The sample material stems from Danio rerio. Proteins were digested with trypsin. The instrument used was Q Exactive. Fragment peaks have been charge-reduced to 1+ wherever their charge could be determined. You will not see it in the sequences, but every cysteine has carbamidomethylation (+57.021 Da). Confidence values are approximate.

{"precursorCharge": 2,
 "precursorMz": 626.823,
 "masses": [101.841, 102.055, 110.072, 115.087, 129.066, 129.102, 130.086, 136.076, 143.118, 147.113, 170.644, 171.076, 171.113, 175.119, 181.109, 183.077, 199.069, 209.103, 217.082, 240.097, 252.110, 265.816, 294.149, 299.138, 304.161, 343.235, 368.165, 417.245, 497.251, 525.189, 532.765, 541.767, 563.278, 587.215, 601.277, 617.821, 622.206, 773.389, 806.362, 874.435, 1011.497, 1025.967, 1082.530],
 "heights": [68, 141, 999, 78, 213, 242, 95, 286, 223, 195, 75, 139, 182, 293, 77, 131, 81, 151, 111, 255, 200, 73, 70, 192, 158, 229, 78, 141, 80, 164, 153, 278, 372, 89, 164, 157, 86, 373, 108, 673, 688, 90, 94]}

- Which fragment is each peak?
  y1 +R 175.119 | y2 +E 304.161 | y3 +I 417.245 | y7 773.389 | y8 +T 874.435 | y9 +H 1011.497 | y10 +A 1082.530 | y10^2 541.767 | b2 +AV 171.113 | y9-18^2 497.251 | y10-18^2 532.765 | a2 143.118 | p-18^2 617.821 | int AH-28 181.109 | int AH 209.103 | immonium E 102.055 | immonium H 110.072

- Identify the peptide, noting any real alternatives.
  AVAHTGNQGIER
Certainty: 99%

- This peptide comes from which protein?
  UBX domain-containing protein 1 (ubxn1, Q6NXA9), residues 23 to 34.